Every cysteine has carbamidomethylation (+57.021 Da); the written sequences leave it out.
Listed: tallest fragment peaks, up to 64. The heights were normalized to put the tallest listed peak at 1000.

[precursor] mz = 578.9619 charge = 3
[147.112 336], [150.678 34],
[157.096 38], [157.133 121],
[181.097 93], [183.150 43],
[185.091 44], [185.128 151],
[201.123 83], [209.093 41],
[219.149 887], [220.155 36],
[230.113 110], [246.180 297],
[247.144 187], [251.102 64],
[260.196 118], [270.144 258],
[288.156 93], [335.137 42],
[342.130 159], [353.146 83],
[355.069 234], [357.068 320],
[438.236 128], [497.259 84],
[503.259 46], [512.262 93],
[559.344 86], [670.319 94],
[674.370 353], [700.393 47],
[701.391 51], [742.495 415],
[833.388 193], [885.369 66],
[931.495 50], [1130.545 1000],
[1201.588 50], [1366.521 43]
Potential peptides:
* VFSSIAPSIYGHDDVK: 0.90
Modified residues: none
Mass error: +0.8 ppm
Cleavages seen: 7 of 15
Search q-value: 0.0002
Source protein: DNA replication licensing factor MCM2 (mcm-2, Q9XXI9)
Species: Caenorhabditis elegans
Order taken from the database: V1-F2, S3-I5, P7-I9, G11-D14
Explained peaks: 147.112: y1, 246.180: y2, 670.319: y6, 833.388: y7, 1130.545: y10, 1201.588: y11, 247.144: b2, 219.149: a2, 157.096: internal PS-CO, 157.133: internal IA-CO, 185.091: internal PS, 185.128: internal IA, 201.123: internal SI, 270.144: internal SSI-H2O, 288.156: internal SSI

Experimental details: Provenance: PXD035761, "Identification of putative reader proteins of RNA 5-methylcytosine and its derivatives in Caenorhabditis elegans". organism=Caenorhabditis elegans. Sample conditions: material: whole worm lysate, RNA bait pulldown; time: gravid adult; medium: NGM plates with E. coli HB101. The proteins were cleaved with trypsin. Spectra from Q Exactive. Fragment m/z values are singly charged equivalents where a charge could be assigned, and as recorded otherwise.